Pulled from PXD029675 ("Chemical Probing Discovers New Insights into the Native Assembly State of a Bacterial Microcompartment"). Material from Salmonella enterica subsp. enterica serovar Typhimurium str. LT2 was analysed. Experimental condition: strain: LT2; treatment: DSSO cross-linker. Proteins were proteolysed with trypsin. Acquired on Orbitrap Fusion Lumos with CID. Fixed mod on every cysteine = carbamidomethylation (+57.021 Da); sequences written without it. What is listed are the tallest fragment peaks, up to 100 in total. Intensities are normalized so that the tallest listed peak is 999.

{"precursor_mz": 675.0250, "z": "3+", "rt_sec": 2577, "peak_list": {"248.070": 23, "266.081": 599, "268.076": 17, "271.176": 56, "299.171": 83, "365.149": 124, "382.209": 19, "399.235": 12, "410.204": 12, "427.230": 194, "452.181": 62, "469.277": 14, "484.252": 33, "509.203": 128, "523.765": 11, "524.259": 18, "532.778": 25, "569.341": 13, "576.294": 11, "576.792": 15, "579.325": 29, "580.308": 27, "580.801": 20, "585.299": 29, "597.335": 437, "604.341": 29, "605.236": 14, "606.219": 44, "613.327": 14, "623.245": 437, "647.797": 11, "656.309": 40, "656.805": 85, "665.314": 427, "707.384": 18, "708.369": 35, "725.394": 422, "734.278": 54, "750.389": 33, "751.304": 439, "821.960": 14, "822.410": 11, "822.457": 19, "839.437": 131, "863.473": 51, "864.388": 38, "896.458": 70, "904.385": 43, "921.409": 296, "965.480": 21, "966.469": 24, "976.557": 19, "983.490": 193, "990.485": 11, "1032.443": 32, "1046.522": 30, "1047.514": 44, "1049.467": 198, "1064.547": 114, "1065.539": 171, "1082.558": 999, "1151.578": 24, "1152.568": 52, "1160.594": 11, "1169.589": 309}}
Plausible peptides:
  GGAGHGSLIILGGN[Deamidated]DVSDVKR: about even, 55%
  another sequence or form: about even, 45%
Fragment ions: 863.473 b10; 1047.514 y10; 750.389 b9; 604.341 y5; 580.801 y11++; 822.457 y16++; 976.557 b11; 524.259 y10++; 613.327 y18+++; 1160.594 y11; 990.485 y9